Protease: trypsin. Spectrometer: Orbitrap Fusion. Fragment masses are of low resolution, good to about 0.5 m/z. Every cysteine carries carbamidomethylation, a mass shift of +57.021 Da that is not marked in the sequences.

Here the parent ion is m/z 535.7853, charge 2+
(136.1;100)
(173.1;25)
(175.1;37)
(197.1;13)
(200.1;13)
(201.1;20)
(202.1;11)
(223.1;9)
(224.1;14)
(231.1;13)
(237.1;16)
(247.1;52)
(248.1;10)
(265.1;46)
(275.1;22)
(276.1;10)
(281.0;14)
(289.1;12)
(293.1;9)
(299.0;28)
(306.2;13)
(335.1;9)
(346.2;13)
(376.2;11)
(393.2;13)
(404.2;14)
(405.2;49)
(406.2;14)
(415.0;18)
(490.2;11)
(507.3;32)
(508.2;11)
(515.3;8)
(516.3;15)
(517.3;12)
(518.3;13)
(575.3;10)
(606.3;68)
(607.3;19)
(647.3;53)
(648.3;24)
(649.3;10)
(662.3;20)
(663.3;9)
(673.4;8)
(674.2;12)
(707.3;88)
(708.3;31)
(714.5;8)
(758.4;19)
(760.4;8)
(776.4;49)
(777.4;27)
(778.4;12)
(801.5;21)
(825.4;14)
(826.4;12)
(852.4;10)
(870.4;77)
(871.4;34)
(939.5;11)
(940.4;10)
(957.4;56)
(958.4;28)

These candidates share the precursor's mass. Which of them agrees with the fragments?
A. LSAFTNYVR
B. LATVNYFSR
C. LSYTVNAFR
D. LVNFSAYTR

Choice C (LSYTVNAFR). Matched b and y ions stand at 5 for A, 4 for B, 8 for C and 4 for D.

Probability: 0.99
Assigned peaks: 175.1 -> y1; 393.2 -> y3; 507.3 -> y4; 606.3 -> y5; 707.3 -> y6; 870.4 -> y7; 957.4 -> y8; 201.1 -> b2; 376.2 -> y3-NH3; 490.2 -> y4-NH3; 852.4 -> y7-H2O; 939.5 -> y8-H2O; 346.2 -> b3-H2O; 173.1 -> a2; 136.1 -> immonium Y; 508.2 -> y4 M+1; 607.3 -> y5 M+1; 708.3 -> y6 M+1; 871.4 -> y7 M+1; 958.4 -> y8 M+1